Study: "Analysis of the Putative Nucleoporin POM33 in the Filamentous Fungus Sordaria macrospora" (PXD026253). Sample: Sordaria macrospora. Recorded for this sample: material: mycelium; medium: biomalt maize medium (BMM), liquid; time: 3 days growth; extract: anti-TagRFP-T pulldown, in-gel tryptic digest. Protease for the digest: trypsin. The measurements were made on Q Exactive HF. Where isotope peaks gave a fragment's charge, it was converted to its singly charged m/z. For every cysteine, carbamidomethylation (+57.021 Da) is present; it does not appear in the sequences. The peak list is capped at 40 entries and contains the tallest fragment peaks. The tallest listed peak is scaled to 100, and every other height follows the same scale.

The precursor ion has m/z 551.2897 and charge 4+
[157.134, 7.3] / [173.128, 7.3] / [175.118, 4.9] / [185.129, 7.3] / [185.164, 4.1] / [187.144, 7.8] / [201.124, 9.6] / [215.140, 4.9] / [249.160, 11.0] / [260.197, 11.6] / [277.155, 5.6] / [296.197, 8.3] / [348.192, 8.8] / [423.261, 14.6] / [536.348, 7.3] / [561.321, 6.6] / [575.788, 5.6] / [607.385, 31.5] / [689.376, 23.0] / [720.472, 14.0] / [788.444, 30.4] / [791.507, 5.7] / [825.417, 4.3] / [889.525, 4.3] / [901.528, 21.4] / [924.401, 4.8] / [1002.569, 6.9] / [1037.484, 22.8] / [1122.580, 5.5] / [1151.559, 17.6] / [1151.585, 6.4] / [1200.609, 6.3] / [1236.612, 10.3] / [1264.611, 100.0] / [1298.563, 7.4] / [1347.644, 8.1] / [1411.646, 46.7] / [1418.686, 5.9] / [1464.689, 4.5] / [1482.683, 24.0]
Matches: {"LGDM(ox)VRPHDINM(ox)ALAIYLK": "98%"}
PTMs: oxidation on M4 and oxidation on M12
Elemental formula: C97H160N26O28S2
Error: -1.8 ppm
Explained intensity: 65%
Bond coverage: 9 of 18
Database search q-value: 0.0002
Species: Sordaria macrospora
Neutral mass: 2201.130 Da
Stretches of unproven order: L1-D9, L18-K19
Identified fragments: 157.134 -> internal AL-CO, 185.129 -> internal AL, 249.160 -> internal IY-CO, 260.197 -> y2, 277.155 -> internal IY, 348.192 -> internal AIY, 423.261 -> y3, 536.348 -> y4, 575.788 -> b10^2, 607.385 -> y5, 720.472 -> y6, 791.507 -> y7, 1037.484 -> b9, 1200.609 -> b11-CH4SO, 1236.612 -> a11, 1264.611 -> b11, 1347.644 -> b12-CH4SO, 1411.646 -> b12, 1418.686 -> b13-CH4SO, 1482.683 -> b13